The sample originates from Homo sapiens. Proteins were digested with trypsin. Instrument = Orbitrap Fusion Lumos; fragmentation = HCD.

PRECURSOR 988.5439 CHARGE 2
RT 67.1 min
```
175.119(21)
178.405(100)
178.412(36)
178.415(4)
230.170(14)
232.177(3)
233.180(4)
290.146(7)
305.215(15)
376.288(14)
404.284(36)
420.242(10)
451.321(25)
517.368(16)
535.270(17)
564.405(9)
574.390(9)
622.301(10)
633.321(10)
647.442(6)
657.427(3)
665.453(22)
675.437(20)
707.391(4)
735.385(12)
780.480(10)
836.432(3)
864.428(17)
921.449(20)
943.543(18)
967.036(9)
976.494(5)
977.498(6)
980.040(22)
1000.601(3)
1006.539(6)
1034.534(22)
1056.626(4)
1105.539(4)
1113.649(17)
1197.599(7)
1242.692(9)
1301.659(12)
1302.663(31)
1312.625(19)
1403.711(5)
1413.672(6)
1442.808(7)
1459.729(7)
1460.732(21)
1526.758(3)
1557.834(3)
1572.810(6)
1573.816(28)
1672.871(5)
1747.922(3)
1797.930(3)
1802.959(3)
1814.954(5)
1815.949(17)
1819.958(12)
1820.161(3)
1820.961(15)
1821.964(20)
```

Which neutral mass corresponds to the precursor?
By the relation M = (m/z − 1.00728) × 2, M is 1975.073 Da.

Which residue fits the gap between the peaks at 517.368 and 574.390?
The gap amounts to 57.022; the matching residue is glycine (G) at residue mass 57.021.

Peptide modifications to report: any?
Yes. On the peptide: a TMTpro tag on the N-terminus.

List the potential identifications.
(+304.21)-VLGTPVETIELTEDR 0.99

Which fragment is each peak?
- 175.119: y1
- 290.146: y2
- 305.215: whole tag
- 376.288: a1
- 404.284: b1
- 517.368: b2
- 574.390: b3
- 633.321: y5
- 647.442: a4
- 657.427: b4-H2O
- 675.437: b4
- 976.494: y8
- 977.498: y8 iso1
- 980.040: parent-NH3 2+
- 1000.601: b7
- 1105.539: y9
- 1301.659: y11
- 1459.729: y13
- 1572.810: y14